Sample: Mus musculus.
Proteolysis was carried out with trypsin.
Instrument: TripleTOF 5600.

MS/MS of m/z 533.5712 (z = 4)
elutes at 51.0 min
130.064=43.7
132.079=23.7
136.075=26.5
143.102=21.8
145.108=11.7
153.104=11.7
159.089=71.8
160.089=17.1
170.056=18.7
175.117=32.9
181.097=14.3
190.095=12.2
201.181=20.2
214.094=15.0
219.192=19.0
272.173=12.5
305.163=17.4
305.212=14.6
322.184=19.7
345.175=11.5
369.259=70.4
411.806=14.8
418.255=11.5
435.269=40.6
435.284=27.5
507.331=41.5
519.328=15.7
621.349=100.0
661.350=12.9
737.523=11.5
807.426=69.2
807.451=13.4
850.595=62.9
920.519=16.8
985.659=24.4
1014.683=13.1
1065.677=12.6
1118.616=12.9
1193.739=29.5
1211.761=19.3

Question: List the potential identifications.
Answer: [iTRAQ8plex]-K[iTRAQ8plex]IYPTIWWLFR (confidence 99%)

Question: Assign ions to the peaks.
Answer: 136.075 [Imm-Y], 175.117 [y1], 305.163 [y2-NH3], 305.212 [cleaved tag], 322.184 [y2], 369.259 [b1++], 435.269 [y3], 507.331 [b3++], 621.349 [y4], 737.523 [b1], 807.426 [y5], 850.595 [b2], 920.519 [y6], 985.659 [a3], 1118.616 [y8], 1193.739 [b5-H2O], 1211.761 [b5]

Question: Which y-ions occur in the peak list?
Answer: y1, y2, y3, y4, y5, y6 and y8.